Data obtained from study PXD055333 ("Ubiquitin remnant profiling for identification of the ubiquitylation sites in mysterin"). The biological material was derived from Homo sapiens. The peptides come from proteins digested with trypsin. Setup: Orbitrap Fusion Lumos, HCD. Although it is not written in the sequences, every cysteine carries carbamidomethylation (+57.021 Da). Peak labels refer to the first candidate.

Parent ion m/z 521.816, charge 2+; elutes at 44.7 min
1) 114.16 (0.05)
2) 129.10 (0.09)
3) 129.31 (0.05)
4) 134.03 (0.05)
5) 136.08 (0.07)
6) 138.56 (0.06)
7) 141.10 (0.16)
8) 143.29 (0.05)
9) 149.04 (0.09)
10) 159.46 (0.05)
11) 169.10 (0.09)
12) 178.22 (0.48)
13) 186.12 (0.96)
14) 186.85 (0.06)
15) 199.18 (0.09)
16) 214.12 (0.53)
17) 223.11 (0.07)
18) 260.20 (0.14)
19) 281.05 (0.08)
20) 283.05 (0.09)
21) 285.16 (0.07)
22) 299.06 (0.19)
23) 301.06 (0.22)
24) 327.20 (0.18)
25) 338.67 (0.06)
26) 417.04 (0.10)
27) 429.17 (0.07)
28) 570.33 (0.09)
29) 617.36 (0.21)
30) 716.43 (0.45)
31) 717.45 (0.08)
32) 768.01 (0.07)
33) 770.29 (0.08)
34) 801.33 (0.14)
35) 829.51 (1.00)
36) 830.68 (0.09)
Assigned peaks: y2 +LK = 260.20, y4 +K[GG]D = 617.36, y5 +V = 716.43, y6 +L = 829.51, b2 +NV = 214.12, b3 +L = 327.20, y1-H2O = 129.10, a2 = 186.12, int. LVK[GG]D = 570.33
Proposed sequence: NVLVK[GG]DLK
Probability: 98%
Could also be: nothing close
PTMs: a diglycine remnant of ubiquitin on K5 | Formula: C46H83N13O14 | Monoisotopic mass: 1041.6182 Da | Explained intensity: 57% | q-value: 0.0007 | Taxon: Homo sapiens | Neutral mass: 1041.617 Da | Order taken from the database: N1-V2, K5-D6, L7-K8